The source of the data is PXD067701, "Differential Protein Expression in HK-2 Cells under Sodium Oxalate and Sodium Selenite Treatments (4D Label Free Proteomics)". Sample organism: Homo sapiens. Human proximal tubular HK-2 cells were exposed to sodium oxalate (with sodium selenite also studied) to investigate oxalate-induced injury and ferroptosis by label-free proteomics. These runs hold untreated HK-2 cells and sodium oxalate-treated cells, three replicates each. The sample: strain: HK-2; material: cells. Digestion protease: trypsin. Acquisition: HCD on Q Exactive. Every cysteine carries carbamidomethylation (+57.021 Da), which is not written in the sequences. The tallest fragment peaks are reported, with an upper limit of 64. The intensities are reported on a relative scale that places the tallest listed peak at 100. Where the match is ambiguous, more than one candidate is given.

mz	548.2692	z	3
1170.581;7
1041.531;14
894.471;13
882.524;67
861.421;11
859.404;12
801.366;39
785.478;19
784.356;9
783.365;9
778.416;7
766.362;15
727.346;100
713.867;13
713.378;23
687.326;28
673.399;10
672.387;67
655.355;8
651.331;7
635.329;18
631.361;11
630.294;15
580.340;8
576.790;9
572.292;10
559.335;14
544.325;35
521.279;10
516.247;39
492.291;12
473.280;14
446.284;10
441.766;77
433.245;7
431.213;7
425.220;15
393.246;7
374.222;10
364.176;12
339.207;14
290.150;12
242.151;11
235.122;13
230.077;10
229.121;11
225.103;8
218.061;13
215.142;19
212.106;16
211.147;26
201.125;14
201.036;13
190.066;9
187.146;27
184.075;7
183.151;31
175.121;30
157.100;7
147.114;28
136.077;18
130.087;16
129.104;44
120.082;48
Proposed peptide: GCGVVEFKDEEFVK 90%
Chemical formula: C73H111N17O24S
Mass error: +9.1 ppm
Explained intensity: 23%
Organism: Homo sapiens
Precursor neutral mass: 1641.786 Da
Residues whose order the peaks leave open: G1-C2, G3-V4, F12-V13
Ion assignments: 120.082: F immonium; 129.104: y1-H2O; 130.087: y1-NH3; 147.114: y1; 190.066: a2; 218.061: b2; 393.246: y3; 521.279: y8^2; 576.790: y9-H2O^2; 635.329: y10^2; 651.331: y5; 713.378: y12^2; 766.362: y6; 859.404: b8-H2O; 894.471: y7; 1041.531: y8; 1170.581: y9